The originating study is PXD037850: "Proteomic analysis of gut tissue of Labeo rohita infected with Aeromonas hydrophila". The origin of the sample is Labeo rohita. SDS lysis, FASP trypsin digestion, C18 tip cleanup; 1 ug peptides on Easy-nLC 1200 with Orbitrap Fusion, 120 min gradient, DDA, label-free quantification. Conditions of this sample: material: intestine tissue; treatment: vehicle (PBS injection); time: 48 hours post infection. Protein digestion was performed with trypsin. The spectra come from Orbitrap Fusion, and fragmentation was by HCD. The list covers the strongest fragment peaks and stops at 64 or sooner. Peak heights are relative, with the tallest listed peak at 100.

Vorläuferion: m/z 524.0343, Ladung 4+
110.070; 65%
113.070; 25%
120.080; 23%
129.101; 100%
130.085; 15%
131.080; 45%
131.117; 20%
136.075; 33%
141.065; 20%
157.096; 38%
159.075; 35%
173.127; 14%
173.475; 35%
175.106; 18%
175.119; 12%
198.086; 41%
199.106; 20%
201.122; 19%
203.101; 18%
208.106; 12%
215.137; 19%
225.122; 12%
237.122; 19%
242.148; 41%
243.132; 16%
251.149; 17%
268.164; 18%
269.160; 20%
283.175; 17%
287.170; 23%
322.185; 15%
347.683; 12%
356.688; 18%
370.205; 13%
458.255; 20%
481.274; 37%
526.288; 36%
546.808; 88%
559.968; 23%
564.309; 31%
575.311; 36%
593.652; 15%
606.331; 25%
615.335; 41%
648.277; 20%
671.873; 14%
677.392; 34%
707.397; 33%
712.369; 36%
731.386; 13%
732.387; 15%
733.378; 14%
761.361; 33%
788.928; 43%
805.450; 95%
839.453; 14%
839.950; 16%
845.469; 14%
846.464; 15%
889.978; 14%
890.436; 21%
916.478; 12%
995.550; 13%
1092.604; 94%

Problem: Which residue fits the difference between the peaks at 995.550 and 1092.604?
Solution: The residue mass of proline (P) is 97.053, which matches the gap of 97.054.

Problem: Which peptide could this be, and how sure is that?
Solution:
1. GTGVTTYALHPGLIHTELGR [0.99]

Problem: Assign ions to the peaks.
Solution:
mz,ion
175.119,y1+
575.311,y5+
712.369,y6+
356.688,y6++
995.550,y9+
1092.604,y10+
546.808,y10++
615.335,y11++
671.873,y12++
707.397,y13++
788.928,y14++
526.288,y14+++
839.453,y15++
559.968,y15+++
889.978,y16++
593.652,y16+++
159.075,b2+
347.683,y6-H2O++
606.331,y11-H2O++
141.065,b2-H2O+
198.086,b3-H2O+
131.080,a2+
129.101,internal-GV-CO
157.096,internal-GV
173.127,internal-VT-CO
175.106,internal-TT-CO
201.122,internal-VT
203.101,internal-TT
215.137,internal-EL-CO
225.122,internal-EL-H2O
243.132,internal-EL
251.149,internal-LH
268.164,internal-PGL
322.185,internal-ALH
110.070,imm(H)
136.075,imm(Y)
839.950,y15++ isotope

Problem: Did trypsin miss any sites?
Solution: The peptide contains none.

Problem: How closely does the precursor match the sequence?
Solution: The error is +0.7 ppm relative to the theoretical m/z of 524.0339.

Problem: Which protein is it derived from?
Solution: Retinol dehydrogenase 11 (H4Q32_001591, A0ABQ8MIH1), residues 805 to 824; the same sequence is also encoded elsewhere (other genes: 1).

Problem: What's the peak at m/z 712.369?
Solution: At m/z 712.369: y6+, corresponding to the last 6 residues (HTELGR), charge 1+.